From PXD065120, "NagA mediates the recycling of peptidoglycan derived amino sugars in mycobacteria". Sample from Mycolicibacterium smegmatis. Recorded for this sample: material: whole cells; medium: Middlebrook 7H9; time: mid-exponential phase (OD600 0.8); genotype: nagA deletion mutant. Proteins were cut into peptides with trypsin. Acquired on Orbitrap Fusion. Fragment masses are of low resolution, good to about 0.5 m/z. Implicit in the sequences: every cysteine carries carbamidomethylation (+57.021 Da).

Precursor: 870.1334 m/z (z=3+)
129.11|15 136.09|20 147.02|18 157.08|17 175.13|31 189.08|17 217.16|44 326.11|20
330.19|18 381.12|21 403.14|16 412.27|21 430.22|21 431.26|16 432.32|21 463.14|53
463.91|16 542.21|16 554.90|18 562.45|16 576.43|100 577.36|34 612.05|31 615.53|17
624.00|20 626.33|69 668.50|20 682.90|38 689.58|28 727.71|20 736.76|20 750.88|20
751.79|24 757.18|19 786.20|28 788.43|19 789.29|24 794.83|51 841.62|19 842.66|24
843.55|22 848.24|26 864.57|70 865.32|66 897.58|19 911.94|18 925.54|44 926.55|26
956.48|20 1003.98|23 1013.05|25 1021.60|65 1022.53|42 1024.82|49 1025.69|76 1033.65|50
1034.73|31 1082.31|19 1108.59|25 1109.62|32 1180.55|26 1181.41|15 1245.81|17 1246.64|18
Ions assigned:
- 175.13: y1
- 1021.60: y9
- 1108.59: y10
- 554.90: y10(2+)
- 1245.81: y11
- 842.66: y15(2+)
- 788.43: b7
- 925.54: b8
- 576.43: b10(2+)
- 626.33: b11(2+)
- 750.88: b13(2+)
- 794.83: b14(2+)
- 911.94: b16(2+)
- 1003.98: b18(2+)
- 157.08: y1-H2O
- 129.11: a1
- 463.14: b8(2+) or y8(2+)
- 562.45: b15(3+) or y15(3+)
- 864.57: p-H2O(3+)
- 136.09: Y immonium
- 926.55: b8 M+1
Plausible peptides:
- RLAGVQYHPEVLHSPHGQQVLSR	99%
Modifications: none | Precursor error: +0.1 ppm | Explained intensity: 39% | Cleavages seen: 10 of 22 | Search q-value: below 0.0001 | Protein: GMP synthase [glutamine-hydrolyzing] (guaA, A0QSV0) | Position in protein: 164-186 | Species: Mycolicibacterium smegmatis